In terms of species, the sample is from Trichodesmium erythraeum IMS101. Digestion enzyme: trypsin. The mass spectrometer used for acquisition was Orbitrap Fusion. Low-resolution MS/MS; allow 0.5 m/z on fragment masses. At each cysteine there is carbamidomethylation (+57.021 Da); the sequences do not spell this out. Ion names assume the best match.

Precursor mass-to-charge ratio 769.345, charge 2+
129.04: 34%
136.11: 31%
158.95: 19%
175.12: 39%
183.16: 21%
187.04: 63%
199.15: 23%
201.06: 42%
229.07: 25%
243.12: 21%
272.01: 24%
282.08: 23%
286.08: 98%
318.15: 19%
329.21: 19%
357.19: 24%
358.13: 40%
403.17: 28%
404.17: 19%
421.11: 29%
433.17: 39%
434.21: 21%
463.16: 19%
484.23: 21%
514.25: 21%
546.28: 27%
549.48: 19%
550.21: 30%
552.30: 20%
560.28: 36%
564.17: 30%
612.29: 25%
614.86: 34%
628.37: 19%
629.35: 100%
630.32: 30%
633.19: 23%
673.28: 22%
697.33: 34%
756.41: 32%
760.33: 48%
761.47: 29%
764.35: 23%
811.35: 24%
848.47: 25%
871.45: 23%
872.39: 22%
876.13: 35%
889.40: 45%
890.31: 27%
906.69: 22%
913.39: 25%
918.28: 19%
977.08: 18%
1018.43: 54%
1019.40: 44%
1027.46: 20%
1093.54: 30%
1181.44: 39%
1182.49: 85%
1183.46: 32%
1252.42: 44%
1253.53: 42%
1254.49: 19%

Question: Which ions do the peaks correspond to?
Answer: {"136.11": "imm Y", "158.95": "a2", "175.12": "y1", "187.04": "b2", "286.08": "b3", "329.21": "a4", "357.19": "b4", "403.17": "y3", "514.25": "y4-H2O", "612.29": "y5-NH3", "629.35": "y5", "630.32": "y5 13C", "871.45": "y7-H2O", "889.40": "y7", "890.31": "y7 13C", "1018.43": "y8", "1019.40": "y8 13C", "1181.44": "y9", "1252.42": "y10", "1253.53": "y10 13C"}

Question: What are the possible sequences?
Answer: DAVAYEEMPELDR
Certainty: high

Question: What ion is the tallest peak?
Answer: The signal at m/z 629.35 corresponds to y5, namely the last 5 residues (PELDR), charge 1+.

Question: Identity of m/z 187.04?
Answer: At m/z 187.04: b2, corresponding to the first 2 residues (DA), charge 1+.

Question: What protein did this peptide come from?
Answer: Isoleucine--tRNA ligase (ileS, Q10YK7), residues 693 to 705.

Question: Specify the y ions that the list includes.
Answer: y1, y3, y5, y7, y8, y9 and y10.